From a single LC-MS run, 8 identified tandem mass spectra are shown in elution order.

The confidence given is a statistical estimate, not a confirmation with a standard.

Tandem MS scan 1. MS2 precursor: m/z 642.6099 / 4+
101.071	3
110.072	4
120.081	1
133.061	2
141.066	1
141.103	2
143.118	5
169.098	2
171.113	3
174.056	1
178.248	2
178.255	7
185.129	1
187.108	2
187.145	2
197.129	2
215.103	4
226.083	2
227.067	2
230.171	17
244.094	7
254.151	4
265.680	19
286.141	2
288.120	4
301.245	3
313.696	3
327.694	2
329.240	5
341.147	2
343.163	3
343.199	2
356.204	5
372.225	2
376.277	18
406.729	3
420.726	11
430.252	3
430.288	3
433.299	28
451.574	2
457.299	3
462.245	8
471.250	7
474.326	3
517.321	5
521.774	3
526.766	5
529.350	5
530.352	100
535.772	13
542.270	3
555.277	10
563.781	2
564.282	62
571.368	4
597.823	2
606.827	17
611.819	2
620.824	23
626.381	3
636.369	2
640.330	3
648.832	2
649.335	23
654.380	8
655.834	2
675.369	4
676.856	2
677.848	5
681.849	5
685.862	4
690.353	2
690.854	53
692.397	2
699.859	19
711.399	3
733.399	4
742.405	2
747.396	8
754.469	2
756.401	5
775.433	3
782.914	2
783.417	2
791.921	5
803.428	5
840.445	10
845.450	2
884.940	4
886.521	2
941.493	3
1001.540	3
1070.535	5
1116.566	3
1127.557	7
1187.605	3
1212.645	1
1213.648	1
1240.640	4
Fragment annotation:
376.277	y1
433.299	y2
530.352	y3
265.680	y3²⁺
886.521	y6
329.240	b1
430.288	b2
517.321	b3
654.380	b4
327.694	b4²⁺
711.399	b5
356.204	b5²⁺
840.445	b6
420.726	b6²⁺
941.493	b7
471.250	b7²⁺
1070.535	b8
535.772	b8²⁺
1127.557	b9
564.282	b9²⁺
1240.640	b10
620.824	b10²⁺
649.335	b11²⁺
699.859	b12²⁺
756.401	b13²⁺
791.921	b14²⁺
754.469	y5-NH3
636.369	b4-H2O
462.245	b7-H2O²⁺
526.766	b8-H2O²⁺
555.277	b9-H2O²⁺
611.819	b10-H2O²⁺
640.330	b11-H2O²⁺
690.854	b12-H2O²⁺
747.396	b13-H2O²⁺
782.914	b14-H2O²⁺
301.245	a1
626.381	a4
1212.645	a10
143.118	int GI-CO
171.113	int GI
185.129	int LA
187.108	int VD-CO
215.103	int VD
244.094	int DQ
286.141	int AVD
288.120	int GET
343.163	int VDQ
343.199	int GTLA
101.071	imm(Q)
110.072	imm(H)
230.171	intact tag
783.417	b14-H2O²⁺ iso1
1213.648	a10 iso1
First choice: (tmt)-VTSHGETEGIGTLAVDQLPGK(tmt) (high)

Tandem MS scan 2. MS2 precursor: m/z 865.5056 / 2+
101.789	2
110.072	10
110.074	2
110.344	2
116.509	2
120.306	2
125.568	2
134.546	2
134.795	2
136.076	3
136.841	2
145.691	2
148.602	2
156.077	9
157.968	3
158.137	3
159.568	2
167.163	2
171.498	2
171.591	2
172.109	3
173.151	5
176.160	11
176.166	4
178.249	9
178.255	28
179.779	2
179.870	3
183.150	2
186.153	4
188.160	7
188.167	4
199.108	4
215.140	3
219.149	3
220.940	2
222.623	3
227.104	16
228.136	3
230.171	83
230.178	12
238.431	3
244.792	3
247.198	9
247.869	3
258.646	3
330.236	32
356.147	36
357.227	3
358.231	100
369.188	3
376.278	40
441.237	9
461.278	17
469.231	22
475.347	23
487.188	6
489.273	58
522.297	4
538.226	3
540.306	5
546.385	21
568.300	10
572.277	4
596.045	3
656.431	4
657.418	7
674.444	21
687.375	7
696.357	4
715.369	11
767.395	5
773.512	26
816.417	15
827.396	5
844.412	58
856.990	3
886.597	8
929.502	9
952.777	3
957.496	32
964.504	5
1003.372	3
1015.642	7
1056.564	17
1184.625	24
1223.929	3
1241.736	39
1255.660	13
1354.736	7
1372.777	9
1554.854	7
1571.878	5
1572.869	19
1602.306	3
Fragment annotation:
376.278	y1
475.347	y2
546.385	y3
674.444	y4
773.512	y5
886.597	y6
1015.642	y7
1241.736	y9
1372.777	y10
358.231	b1
489.273	b2
715.369	b4
844.412	b5
957.496	b6
1056.564	b7
1184.625	b8
1255.660	b9
1354.736	b10
656.431	y4-H2O
657.418	y4-NH3
330.236	a1
461.278	a2
687.375	a4
816.417	a5
929.502	a6
856.990	precursor-NH3²⁺
199.108	int PE-CO
227.104	int PE
228.136	int VQ
356.147	int PEE
469.231	int PEEI
487.188	int MPEE
568.300	int PEEIV
696.357	int PEEIVQ
230.171	intact tag
First choice: (tmt)-QMPEEIVQAVK(tmt) (high)

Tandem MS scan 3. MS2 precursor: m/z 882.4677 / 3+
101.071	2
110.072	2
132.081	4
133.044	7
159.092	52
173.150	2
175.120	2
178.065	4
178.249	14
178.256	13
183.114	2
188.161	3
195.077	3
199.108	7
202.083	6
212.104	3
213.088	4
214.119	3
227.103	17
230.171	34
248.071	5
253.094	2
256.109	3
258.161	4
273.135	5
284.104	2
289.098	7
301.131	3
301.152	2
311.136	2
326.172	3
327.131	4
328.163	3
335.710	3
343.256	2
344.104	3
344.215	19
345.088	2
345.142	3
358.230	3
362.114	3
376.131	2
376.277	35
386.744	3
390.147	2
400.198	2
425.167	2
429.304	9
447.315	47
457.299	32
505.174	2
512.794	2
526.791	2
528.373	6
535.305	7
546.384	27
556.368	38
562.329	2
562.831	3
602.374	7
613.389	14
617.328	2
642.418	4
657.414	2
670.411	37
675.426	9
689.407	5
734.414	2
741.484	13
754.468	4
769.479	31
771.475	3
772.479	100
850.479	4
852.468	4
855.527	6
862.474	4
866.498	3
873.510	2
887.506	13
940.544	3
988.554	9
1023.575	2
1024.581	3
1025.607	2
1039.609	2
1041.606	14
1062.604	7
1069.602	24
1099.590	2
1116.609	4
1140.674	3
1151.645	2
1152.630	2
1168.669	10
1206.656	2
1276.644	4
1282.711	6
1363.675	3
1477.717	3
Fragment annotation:
376.277	y1
447.315	y2
546.384	y3
675.426	y4
772.479	y5
386.744	y5²⁺
887.506	y6
988.554	y7
1116.609	y8
1276.644	y9
1363.675	y10
1477.717	y11
344.215	b1
457.299	b2
556.368	b3
613.389	b4
670.411	b5
769.479	b6
1069.602	b8
1168.669	b9
1282.711	b10
657.414	y4-H2O
754.468	y5-H2O
1099.590	y8-NH3
866.498	b7-NH3
1151.645	b9-NH3
429.304	a2
528.373	a3
642.418	a5
741.484	a6
1041.606	a8
1140.674	a9
199.108	int PE-CO
202.083	int NS
213.088	int DP
214.119	int VN
227.103	int PE
248.071	int SC(cam)
273.135	int NW-CO
289.098	int C(cam)Q
301.131	int NW
301.152	int VNS
326.172	int PEV
327.131	int QTD-H2O
328.163	int GGVN
344.104	int NSC(cam)-H2O
345.142	int QTD
362.114	int NSC(cam)
376.131	int SC(cam)Q
390.147	int C(cam)QT
400.198	int VNW
505.174	int C(cam)QTD
101.071	imm(Q)
133.044	imm(C(cam))
159.092	imm(W)
230.171	intact tag
First choice: (tmt)-NLVGGVNWVNSC(cam)QTDPEVAK(tmt) (high)

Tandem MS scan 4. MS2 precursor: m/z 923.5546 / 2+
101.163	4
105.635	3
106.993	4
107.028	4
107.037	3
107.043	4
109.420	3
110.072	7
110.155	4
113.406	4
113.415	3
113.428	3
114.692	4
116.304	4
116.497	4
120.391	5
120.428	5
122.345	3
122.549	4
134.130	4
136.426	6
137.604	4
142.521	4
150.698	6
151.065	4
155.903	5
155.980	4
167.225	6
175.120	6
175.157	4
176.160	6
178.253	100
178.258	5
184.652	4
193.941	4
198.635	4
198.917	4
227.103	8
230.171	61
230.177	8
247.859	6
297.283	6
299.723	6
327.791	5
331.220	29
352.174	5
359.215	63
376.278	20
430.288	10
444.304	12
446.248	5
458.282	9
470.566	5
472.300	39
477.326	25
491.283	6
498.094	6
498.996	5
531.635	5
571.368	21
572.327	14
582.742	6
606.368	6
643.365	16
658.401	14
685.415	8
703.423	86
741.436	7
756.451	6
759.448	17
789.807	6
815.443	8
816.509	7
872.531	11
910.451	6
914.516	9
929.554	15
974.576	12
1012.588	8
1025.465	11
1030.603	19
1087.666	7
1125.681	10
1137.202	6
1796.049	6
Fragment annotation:
376.278	y1
477.326	y2
606.368	y3
703.423	y4
816.509	y5
974.576	y7
1087.666	y8
359.215	b1
472.300	b2
571.368	b3
658.401	b4
759.448	b5
872.531	b6
929.554	b7
1030.603	b8
685.415	y4-H2O
741.436	b5-H2O
1012.588	b8-H2O
1125.681	b9-H2O
331.220	a1
444.304	a2
227.103	int PE
230.171	intact tag
First choice: (tmt)-EIVSTLGTIPETK(tmt) (high)

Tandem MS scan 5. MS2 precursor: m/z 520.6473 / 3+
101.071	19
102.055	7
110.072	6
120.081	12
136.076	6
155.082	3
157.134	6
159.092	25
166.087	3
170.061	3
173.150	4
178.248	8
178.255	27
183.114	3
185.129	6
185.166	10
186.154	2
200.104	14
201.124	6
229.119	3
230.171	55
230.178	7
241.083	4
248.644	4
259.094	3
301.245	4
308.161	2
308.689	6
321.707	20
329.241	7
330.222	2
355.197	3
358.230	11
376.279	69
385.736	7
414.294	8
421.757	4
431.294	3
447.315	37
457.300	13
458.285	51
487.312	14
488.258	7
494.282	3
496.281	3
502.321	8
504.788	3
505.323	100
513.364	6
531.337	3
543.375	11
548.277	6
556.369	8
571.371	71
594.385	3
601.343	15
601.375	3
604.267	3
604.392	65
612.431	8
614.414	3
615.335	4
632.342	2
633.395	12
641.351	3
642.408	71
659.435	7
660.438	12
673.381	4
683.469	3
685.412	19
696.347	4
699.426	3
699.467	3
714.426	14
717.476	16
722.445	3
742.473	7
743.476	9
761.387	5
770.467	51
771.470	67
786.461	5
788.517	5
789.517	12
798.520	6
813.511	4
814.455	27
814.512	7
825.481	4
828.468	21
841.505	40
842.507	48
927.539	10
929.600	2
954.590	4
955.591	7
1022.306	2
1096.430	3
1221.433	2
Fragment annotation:
376.279	y1
447.315	y2
633.395	y3
358.230	b1
457.300	b2
556.369	b3
685.412	b4
814.455	b5
927.539	b6
308.689	y3-NH3²⁺
786.461	a5
101.071	imm(Q)
102.055	imm(E)
159.092	imm(W)
230.171	intact tag
First choice: (tmt)-QVVEELWAK(tmt) (high)

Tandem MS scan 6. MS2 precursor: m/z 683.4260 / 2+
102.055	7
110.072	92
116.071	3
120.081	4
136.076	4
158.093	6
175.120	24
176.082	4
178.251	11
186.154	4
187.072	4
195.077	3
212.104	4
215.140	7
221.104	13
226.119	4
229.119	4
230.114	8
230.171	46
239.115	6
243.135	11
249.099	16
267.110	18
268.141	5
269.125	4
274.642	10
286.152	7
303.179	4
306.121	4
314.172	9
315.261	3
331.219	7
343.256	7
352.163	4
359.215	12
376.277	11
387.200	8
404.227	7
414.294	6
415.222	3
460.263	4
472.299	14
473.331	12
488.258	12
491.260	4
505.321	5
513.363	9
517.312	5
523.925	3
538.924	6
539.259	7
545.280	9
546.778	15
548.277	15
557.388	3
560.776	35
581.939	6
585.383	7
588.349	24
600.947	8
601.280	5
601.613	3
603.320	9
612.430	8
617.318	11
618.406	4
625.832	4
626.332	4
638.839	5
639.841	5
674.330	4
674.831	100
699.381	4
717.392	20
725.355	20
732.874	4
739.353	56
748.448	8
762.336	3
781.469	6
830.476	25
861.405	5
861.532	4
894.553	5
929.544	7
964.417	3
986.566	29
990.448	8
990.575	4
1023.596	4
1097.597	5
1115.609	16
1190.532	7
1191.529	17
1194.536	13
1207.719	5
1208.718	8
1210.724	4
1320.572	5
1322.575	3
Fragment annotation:
376.277	y1
505.321	y2
618.406	y3
781.469	y4
894.553	y5
1023.596	y6
343.256	b1
472.299	b2
585.383	b3
748.448	b4
861.532	b5
990.575	b6
315.261	a1
557.388	a3
102.055	imm(E)
136.076	imm(Y)
230.171	intact tag
First choice: (tmt)-LEIYLEK(tmt) (fairly high)

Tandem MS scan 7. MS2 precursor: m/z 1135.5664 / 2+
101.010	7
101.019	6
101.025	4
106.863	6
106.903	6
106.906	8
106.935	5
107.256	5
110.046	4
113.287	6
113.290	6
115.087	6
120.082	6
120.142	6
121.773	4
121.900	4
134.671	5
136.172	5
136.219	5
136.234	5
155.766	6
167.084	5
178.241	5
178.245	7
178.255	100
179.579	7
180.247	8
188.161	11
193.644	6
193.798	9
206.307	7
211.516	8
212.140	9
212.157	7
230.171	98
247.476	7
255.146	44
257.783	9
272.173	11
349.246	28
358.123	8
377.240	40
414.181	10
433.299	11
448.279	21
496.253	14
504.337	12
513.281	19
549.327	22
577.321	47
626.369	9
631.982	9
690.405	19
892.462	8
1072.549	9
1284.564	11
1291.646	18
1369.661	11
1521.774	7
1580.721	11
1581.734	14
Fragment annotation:
272.173	y2
513.281	y5
626.369	y6
1291.646	y12
1580.721	y14
377.240	b1
448.279	b2
577.321	b3
690.405	b4
255.146	y2-NH3
496.253	y5-NH3
349.246	a1
549.327	a3
120.082	imm(F)
230.171	intact tag
1581.734	y14 iso1
First choice: (tmt)-FAEIC(cam)ESC(cam)GITFIGPSPR (fairly high)

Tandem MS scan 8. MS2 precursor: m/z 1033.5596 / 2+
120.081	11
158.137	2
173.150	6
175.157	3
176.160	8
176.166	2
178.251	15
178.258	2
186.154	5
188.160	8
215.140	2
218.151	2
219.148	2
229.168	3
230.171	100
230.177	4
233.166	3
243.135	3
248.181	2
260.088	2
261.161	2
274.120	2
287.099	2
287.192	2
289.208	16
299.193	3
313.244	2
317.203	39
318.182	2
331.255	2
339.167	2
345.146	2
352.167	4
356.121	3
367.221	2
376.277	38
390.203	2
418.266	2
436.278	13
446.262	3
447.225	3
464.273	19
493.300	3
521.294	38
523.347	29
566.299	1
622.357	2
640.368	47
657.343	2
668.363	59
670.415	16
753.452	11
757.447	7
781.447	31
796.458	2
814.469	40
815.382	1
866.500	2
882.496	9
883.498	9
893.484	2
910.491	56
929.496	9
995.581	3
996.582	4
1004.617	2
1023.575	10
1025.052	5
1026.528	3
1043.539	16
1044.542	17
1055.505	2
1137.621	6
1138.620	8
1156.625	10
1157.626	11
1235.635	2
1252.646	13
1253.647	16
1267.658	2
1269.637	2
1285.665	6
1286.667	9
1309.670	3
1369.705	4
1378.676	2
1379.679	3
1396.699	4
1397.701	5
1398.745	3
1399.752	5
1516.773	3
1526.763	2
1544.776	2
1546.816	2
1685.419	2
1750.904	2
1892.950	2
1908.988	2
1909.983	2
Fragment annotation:
376.277	y1
523.347	y2
670.415	y3
757.447	y4
814.469	y5
929.496	y6
1043.539	y7
1156.625	y8
1285.665	y9
1398.745	y10
317.203	b1
464.273	b2
521.294	b3
668.363	b4
781.447	b5
910.491	b6
1023.575	b7
1137.621	b8
1252.646	b9
1309.670	b10
1396.699	b11
796.458	y5-H2O
1138.620	y8-H2O
1267.658	y9-H2O
446.262	b2-H2O
1379.679	b11-NH3
289.208	a1
436.278	a2
493.300	a3
640.368	a4
753.452	a5
882.496	a6
995.581	a7
1025.052	precursor-NH3²⁺
215.140	int IE-CO
233.166	int FI-CO
243.135	int IE
260.088	int DGS
261.161	int FI
287.099	int NDG
318.182	int GFI
352.167	int FGF
390.203	int FIE
447.225	int GFIE
120.081	imm(F)
230.171	intact tag
883.498	a6 iso1
996.582	a7 iso1
1044.542	y7 iso1
1157.626	y8 iso1
1253.647	b9 iso1
1397.701	b11 iso1
1399.752	y10 iso1
First choice: (tmt)-SFGFIEINDGSFFK(tmt) (high)

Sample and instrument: Source species: Desulfitobacterium hafniense DCB-2. Enzyme: trypsin. Mass spectrometer: Orbitrap Fusion Lumos. Fragmentation method: HCD.